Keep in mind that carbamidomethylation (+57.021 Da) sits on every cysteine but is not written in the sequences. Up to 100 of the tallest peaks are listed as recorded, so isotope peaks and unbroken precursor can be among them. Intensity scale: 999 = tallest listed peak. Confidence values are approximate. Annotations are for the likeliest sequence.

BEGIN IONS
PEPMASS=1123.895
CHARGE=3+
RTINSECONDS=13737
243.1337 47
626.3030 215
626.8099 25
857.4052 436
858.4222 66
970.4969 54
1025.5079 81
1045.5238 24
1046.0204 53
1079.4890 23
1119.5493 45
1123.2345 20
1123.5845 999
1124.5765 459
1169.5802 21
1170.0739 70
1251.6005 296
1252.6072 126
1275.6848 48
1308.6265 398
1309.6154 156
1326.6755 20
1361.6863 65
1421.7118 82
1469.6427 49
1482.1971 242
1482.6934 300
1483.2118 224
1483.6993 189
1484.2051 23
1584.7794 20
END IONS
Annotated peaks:
| m/z | ion |
|---|---|
| 1025.5079 | y10 |
| 1251.6005 | y12 |
| 626.3030 | y12²⁺ |
| 1308.6265 | y13 |
| 1421.7118 | y14 |
| 1584.7794 | y15 |
| 243.1337 | b2 |
| 626.8099 | y12²⁺ M+1 |
| 1252.6072 | y12 M+1 |
What it could be:
1. EIMSSCLALEEPLKIAYLGPEGTFTQAAAMK, low
Precursor neutral mass: 3368.663 Da

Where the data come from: Sample from Pseudomonas putida KT2440. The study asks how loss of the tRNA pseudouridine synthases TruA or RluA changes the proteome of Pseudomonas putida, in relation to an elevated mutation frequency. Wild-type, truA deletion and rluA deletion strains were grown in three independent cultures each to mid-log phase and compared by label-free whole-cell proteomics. Experimental condition: strain: PaW85 (KT2440 isogenic); material: whole cells; genotype: rluA deletion; medium: M9 glucose + casamino acids; time: mid-log phase. Proteolytic enzyme: trypsin. The measurements were made on LTQ Orbitrap XL.